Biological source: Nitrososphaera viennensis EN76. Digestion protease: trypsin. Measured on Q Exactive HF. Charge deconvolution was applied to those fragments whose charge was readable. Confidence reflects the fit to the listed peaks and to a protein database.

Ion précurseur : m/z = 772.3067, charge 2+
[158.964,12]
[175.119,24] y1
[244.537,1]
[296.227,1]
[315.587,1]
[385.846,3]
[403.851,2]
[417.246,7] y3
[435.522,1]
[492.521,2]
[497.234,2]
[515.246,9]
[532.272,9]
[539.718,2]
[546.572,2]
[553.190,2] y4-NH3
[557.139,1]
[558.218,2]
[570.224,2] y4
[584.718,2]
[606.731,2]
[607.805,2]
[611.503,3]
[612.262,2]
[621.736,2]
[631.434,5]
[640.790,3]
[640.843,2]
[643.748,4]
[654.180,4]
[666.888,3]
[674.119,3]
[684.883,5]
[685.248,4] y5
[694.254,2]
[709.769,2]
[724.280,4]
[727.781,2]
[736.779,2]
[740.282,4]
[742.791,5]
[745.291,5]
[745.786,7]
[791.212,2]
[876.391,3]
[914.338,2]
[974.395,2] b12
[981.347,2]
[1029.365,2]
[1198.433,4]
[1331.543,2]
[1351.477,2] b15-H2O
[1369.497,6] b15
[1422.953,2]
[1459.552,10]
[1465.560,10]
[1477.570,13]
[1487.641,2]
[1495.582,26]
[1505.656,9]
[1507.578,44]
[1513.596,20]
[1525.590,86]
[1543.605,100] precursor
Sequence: GGSGGGGGESRDDIER plus a calcium ion in place of two protons (+37.947 Da), site not determined (confidence 40%); or other (confidence 60%)
Measured neutral mass: 1542.599 Da